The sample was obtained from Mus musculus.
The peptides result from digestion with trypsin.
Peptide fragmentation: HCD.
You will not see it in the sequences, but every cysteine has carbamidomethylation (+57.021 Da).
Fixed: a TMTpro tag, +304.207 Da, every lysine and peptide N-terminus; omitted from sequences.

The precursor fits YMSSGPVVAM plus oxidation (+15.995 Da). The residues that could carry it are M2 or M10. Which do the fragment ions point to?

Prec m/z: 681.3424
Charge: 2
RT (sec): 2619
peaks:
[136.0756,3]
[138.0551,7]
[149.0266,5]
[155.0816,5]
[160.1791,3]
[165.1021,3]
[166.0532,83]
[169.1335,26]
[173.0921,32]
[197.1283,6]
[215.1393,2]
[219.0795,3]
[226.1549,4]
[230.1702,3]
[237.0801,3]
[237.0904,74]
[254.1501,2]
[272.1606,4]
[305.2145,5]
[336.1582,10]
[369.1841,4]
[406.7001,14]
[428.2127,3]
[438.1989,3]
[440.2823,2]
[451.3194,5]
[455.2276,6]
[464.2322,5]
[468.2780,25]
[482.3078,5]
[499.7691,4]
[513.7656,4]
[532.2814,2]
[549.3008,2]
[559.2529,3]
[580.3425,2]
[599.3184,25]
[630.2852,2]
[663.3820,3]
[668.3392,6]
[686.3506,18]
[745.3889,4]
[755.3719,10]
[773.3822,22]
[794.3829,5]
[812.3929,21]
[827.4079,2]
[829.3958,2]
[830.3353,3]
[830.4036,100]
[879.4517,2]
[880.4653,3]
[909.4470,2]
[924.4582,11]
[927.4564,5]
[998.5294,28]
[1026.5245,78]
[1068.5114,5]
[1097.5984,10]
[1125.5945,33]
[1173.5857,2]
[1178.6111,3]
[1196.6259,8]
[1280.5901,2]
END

The evidence from y1 at 166.0532, b5 at 830.4036 and b7 at 1026.5245 fits M10 and not M2. M10 bears the modification, and the peptide is YMSSGPVVAM(+15.99).

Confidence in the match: 0.99
Peak labels: 136.0756 is imm(Y), 155.0816 is internal GP, 166.0532 is y1, 169.1335 is internal PV-CO, 173.0921 is y2-CH4SO, 197.1283 is internal PV, 219.0795 is y2-H2O, 237.0904 is y2, 254.1501 is internal GPV, 272.1606 is y3-CH4SO, 305.2145 is whole tag, 336.1582 is y3, 440.2823 is a1, 468.2780 is b1, 532.2814 is y5, 599.3184 is b2, 668.3392 is b3-H2O, 686.3506 is b3, 745.3889 is a4, 755.3719 is b4-H2O, 773.3822 is b4, 812.3929 is b5-H2O, 830.4036 is b5, 909.4470 is b6-H2O, 927.4564 is b6, 998.5294 is a7, 1026.5245 is b7, 1097.5984 is a8, 1125.5945 is b8, 1178.6111 is b9-H2O, 1196.6259 is b9